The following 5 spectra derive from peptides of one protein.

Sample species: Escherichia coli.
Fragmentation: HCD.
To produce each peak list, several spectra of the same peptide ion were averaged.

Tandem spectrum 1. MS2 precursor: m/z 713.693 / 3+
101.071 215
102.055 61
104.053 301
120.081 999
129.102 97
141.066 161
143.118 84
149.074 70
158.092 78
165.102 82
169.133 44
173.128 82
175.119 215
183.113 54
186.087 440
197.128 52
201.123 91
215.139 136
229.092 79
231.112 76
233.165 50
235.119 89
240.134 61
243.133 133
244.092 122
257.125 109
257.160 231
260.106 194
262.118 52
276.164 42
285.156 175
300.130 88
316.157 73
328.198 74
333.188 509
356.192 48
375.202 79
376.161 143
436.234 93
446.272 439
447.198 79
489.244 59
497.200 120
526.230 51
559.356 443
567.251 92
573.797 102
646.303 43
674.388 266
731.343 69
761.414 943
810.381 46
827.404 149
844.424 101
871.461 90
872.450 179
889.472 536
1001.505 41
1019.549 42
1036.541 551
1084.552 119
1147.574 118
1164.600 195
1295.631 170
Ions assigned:
| m/z | ion |
|---|---|
| 101.07 | imm. Q |
| 104.05 | imm. M |
| 120.08 | imm. F |
| 158.09 | a3 |
| 175.12 | y1 |
| 186.09 | b3 |
| 229.09 | internal NN |
| 257.16 | a4 |
| 260.11 | internal MQ |
| 262.12 | internal NF |
| 276.16 | y2 |
| 285.16 | b4 |
| 300.13 | internal ANN |
| 316.16 | y3-NH3 |
| 328.20 | a5 |
| 333.19 | y3 |
| 356.19 | b5 |
| 375.20 | internal NFL |
| 376.16 | internal NNF |
| 436.23 | y8-H2O++ |
| 446.27 | y4 |
| 447.20 | internal ANNF |
| 489.24 | internal NNFL |
| 559.36 | y5 |
| 567.25 | b7-NH3 |
| 573.80 | y10-H2O++ |
| 674.39 | y6 |
| 731.34 | b8 |
| 761.41 | y7 |
| 827.40 | b9-NH3 |
| 844.42 | b9 |
| 871.46 | y8-H2O |
| 872.45 | y8-NH3 |
| 889.47 | y8 |
| 1036.54 | y9 |
| 1147.57 | y10-NH3 |
| 1164.60 | y10 |
| 1295.63 | y11 |
Sequence: GGAVANNFLMQFQSDILGTR
Posterior probability: 0.99

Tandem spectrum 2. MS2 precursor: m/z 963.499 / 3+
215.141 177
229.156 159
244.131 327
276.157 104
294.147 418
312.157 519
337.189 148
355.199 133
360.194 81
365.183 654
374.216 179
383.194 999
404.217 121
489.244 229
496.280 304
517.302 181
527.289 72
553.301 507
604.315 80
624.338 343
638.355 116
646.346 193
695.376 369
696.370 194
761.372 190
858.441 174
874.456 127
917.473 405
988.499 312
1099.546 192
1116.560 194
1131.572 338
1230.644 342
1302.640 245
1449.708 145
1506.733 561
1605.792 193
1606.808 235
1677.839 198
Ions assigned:
| m/z | ion |
|---|---|
| 276.16 | y2 |
| 294.15 | b3-H2O |
| 312.16 | b3 |
| 355.20 | a4 |
| 365.18 | b4-H2O |
| 383.19 | b4 |
| 404.22 | y3 |
| 496.28 | b5 |
| 517.30 | y4 |
| 553.30 | b6 |
| 624.34 | b7 |
| 646.35 | y5 |
| 695.38 | b8 |
| 696.37 | b8 13C |
| 761.37 | y6 |
| 858.44 | b9 |
| 874.46 | y7 |
| 988.50 | y8 |
| 1116.56 | y9 |
| 1302.64 | y10 |
| 1449.71 | y11 |
| 1506.73 | y12 |
| 1605.79 | y13 |
| 1606.81 | y13 13C |
Sequence: E[Glu->pyro-Glu]VTALGAAYLAGLAVGFWQNLDELQEK
Posterior probability: 0.99

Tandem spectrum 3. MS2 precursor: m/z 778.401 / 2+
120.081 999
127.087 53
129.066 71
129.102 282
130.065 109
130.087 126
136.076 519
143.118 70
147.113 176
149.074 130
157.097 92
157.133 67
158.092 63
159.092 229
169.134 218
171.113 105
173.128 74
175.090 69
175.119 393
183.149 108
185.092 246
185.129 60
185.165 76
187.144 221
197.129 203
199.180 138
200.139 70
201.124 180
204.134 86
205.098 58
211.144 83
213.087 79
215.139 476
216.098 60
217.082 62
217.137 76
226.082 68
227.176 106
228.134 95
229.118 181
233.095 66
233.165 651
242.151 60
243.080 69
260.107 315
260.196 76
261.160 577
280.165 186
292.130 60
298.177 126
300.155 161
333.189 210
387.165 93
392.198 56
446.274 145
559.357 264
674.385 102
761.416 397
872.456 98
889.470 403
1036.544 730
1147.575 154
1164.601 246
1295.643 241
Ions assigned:
| m/z | ion |
|---|---|
| 120.08 | imm. F |
| 143.12 | internal LG-CO |
| 158.09 | y1-NH3 |
| 171.11 | internal LG |
| 175.12 | y1 |
| 199.18 | internal IL-CO |
| 201.12 | internal DI-CO |
| 216.10 | internal QS |
| 227.18 | internal IL |
| 229.12 | internal DI |
| 233.17 | a2 |
| 260.11 | internal MQ |
| 261.16 | b2 |
| 333.19 | y3 |
| 392.20 | b3 |
| 446.27 | y4 |
| 559.36 | y5 |
| 674.39 | y6 |
| 761.42 | y7 |
| 872.46 | y8-NH3 |
| 889.47 | y8 |
| 1036.54 | y9 |
| 1147.58 | y10-NH3 |
| 1164.60 | y10 |
| 1295.64 | y11 |
Sequence: FLMQFQSDILGTR
Posterior probability: 0.99

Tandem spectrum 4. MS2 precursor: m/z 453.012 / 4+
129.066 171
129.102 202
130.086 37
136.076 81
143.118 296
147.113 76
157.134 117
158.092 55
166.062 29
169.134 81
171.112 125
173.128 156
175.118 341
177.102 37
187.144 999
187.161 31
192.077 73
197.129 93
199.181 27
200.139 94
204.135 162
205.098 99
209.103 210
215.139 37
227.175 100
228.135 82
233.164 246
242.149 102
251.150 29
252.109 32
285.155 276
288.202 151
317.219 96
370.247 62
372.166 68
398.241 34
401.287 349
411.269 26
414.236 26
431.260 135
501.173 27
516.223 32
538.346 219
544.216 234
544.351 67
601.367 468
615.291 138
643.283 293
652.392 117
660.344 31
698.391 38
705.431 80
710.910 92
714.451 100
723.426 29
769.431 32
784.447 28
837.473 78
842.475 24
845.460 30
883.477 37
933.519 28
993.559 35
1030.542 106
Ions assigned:
| m/z | ion |
|---|---|
| 129.07 | b2 |
| 158.09 | y1-NH3 |
| 175.12 | y1 |
| 242.15 | b3 |
| 285.16 | internal VNA |
| 288.20 | y2 |
| 401.29 | y3 |
| 431.26 | internal IFGL |
| 538.35 | y4 |
| 652.39 | y5 |
| 710.91 | y13++ |
| 723.43 | y6 |
| 784.45 | y14++ |
| 837.47 | y7 |
| 993.56 | y9 |
Sequence: GAIFGLTRGVNANHIIR
Posterior probability: 0.99

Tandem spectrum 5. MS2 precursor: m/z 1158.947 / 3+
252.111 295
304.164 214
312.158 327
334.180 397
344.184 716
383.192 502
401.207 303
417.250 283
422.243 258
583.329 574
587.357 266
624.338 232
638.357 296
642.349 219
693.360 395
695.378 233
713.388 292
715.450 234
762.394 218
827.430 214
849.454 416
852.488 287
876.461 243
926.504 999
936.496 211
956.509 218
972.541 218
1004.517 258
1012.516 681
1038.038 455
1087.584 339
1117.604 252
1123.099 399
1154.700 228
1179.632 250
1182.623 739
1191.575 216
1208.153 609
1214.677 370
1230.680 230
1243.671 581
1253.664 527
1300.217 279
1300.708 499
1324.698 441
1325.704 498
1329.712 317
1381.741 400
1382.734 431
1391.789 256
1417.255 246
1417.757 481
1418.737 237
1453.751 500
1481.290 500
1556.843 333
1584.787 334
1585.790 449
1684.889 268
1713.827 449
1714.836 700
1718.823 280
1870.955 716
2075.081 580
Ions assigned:
| m/z | ion |
|---|---|
| 304.16 | y2 |
| 312.16 | b3-H2O |
| 383.19 | b4-H2O |
| 401.21 | b4 |
| 417.25 | y3 |
| 587.36 | y5 |
| 624.34 | b7-H2O |
| 642.35 | b7 |
| 695.38 | b8-H2O |
| 713.39 | b8 |
| 715.45 | y6 |
| 876.46 | b9 |
| 972.54 | y8 |
| 1038.04 | y17++ |
| 1087.58 | y18++ |
| 1117.60 | b12 |
| 1123.10 | y19++ |
| 1179.63 | y20++ |
| 1208.15 | y21++ |
| 1214.68 | y10 |
| 1230.68 | b13 |
| 1243.67 | y22++ |
| 1300.22 | y23++ |
| 1300.71 | y23++ 13C |
| 1329.71 | y11 |
| 1381.74 | y24++ |
| 1417.26 | y25++ |
| 1417.76 | y25++ 13C |
| 1481.29 | y27++ |
| 1556.84 | y13 |
| 1684.89 | y14 |
| 1870.96 | y15 |
| 2075.08 | y17 |
Sequence: EVTALGAAYLAGLAVGFWQNLDELQEKAVIER
Posterior probability: 0.99

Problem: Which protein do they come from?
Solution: Glycerol kinase (glpK, P0A6F3).

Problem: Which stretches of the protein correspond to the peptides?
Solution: GAIFGLTRGVNANHIIR (363-379), GGAVANNFLMQFQSDILGTR (411-430), FLMQFQSDILGTR (418-430), EVTALGAAYLAGLAVGFWQNLDELQEK (438-464), EVTALGAAYLAGLAVGFWQNLDELQEKAVIER (438-469).

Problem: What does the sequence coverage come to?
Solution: In residues: 69 of 502, or 14%.